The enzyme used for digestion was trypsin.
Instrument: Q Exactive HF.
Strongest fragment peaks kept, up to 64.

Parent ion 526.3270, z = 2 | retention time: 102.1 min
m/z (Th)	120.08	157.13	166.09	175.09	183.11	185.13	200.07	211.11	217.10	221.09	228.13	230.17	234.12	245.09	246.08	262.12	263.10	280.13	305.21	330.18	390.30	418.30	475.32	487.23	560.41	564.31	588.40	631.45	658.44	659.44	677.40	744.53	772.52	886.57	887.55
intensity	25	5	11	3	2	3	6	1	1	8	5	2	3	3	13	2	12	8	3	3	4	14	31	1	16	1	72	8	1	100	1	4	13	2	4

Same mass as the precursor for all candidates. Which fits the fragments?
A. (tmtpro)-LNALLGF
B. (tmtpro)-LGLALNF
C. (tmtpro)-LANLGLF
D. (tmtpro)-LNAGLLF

Answer: B ((tmtpro)-LGLALNF).

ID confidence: confident, 99%
Fragment annotation:
  166.09 y1
  280.13 y2
  418.30 b1
  475.32 b2
  588.40 b3
  659.44 b4
  772.52 b5
  886.57 b6
  262.12 y2-H2O
  263.10 y2-NH3
  390.30 a1
  560.41 a3
  631.45 a4
  744.53 a5
  157.13 internal LA-CO
  185.13 internal LA
  228.13 internal LN
  120.08 F immonium
  305.21 tag ion